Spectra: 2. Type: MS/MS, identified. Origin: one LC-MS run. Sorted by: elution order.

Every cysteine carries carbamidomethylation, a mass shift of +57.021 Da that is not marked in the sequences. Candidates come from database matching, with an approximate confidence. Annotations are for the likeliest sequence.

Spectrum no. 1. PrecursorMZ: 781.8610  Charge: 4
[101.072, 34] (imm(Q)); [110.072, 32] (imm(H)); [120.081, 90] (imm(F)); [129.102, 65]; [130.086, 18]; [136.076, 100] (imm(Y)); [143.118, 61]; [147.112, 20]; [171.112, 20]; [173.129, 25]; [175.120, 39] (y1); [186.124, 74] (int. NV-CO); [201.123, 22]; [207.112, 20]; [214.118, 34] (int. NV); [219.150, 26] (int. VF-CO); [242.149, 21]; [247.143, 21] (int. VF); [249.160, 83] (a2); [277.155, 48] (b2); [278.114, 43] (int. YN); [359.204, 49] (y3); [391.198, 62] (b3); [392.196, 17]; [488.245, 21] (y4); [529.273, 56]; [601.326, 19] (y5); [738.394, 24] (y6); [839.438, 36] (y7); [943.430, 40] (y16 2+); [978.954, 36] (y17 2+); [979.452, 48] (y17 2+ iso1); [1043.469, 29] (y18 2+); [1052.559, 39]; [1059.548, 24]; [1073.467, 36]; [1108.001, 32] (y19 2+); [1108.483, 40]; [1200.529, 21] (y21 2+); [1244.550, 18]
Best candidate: LYNVFSGQEEASYNCHNSAITHLEPSR with an M+1 precursor
Probability correct: 0.90
Monoisotopic mass: 3122.4152 Da; Organism: Homo sapiens; Neutral mass: 3123.415 Da (M+1 peak); Order not shown by the fragments: L1-Y2, V4-S6, G7-Q8, S12-I20, P25-S26

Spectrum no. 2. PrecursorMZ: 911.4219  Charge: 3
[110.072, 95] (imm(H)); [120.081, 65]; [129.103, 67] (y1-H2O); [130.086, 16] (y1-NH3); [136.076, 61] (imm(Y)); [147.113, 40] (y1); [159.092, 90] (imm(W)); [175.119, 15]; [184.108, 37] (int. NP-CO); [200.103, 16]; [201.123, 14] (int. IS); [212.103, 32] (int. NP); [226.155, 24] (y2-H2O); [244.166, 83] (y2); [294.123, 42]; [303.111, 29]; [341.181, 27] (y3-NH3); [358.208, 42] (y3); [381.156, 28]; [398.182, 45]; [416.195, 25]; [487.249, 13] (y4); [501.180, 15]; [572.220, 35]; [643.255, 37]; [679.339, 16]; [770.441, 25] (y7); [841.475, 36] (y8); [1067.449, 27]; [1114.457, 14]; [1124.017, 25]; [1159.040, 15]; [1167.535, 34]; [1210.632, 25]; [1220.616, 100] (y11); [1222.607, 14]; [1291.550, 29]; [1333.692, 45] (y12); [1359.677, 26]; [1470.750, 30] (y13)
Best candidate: [Carbamyl]-NPWSMDENLMHISYEAGILENPK with an M+1 precursor
Probability correct: 0.85
Monoisotopic mass: 2730.2418 Da; Organism: Homo sapiens; Neutral mass: 2731.244 Da (M+1 peak); Order not shown by the fragments: N1-M10, S13-E15, G17-L19

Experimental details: The specimen is from Homo sapiens. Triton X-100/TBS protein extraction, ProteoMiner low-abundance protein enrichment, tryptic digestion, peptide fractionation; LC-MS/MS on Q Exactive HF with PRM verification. Sample conditions: material: liver tissue; method: LC-MS/MS, Q Exactive HF. The digesting enzyme was trypsin. Precursor fragmentation: HCD.